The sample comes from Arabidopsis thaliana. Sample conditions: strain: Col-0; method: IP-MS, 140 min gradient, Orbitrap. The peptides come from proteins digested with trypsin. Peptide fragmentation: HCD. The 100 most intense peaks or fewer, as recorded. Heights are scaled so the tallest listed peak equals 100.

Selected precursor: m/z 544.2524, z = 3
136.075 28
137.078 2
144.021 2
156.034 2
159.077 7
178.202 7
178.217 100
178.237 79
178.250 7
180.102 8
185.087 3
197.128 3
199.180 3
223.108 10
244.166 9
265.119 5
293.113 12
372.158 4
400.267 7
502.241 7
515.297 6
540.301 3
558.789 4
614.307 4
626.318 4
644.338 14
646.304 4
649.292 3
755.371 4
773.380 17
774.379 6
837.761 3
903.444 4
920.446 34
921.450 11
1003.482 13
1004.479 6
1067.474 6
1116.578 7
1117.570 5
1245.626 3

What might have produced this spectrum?
ASYELM(ox)FEEDRPK, confident

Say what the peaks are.
m/z 136.075: immonium Y
m/z 137.078: immonium Y iso1
m/z 159.077: b2
m/z 244.166: y2
m/z 400.267: y3
m/z 515.297: y4
m/z 644.338: y5
m/z 646.304: y10-H2O(2+)
m/z 755.371: y6-H2O
m/z 773.380: y6
m/z 774.379: y6 iso1
m/z 920.446: y7
m/z 921.450: y7 iso1
m/z 1003.482: y8-CH4SO
m/z 1004.479: y8-CH4SO iso1
m/z 1067.474: y8

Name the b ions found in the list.
b2.

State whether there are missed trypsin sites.
Zero missed sites.

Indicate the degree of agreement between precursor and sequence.
Calculation gives m/z 544.2521, hence an error of +0.5 ppm.